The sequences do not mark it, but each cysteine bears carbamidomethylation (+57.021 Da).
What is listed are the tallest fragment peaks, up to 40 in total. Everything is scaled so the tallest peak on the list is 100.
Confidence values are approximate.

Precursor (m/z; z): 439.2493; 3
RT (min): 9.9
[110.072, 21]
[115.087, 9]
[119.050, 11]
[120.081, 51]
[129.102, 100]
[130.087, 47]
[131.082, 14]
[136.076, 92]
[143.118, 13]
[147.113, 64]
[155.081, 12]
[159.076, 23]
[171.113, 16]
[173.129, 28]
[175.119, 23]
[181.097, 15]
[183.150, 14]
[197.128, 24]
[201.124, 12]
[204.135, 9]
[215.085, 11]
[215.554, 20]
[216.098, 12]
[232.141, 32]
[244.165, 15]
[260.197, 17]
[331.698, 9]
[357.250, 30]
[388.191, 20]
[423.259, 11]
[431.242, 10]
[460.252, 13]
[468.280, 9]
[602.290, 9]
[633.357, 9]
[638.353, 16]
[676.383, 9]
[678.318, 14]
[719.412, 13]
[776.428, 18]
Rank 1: DKKPDVFEPLK
Match confidence: fairly high, 85%
PTMs: none; Theoretical neutral mass: 1314.7184 Da; Matched intensity: 37%; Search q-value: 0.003; Organism: Brachypodium distachyon; Termini: one end was not made by the enzyme
Matched peaks:
- 120.081: Imm-F
- 129.102: y1-H2O
- 130.087: y1-NH3
- 147.113: y1
- 260.197: y2
- 357.250: y3
- 468.280: y4-H2O
- 633.357: y5

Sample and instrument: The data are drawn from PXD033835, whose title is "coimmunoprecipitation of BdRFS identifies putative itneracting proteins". Species of origin: Brachypodium distachyon. The sample: material: leaf; health: healthy; extract: co-immunoprecipitation eluate, in-gel trypsin digest. The sample was digested using trypsin. Instrument: Q Exactive HF; fragmentation: HCD.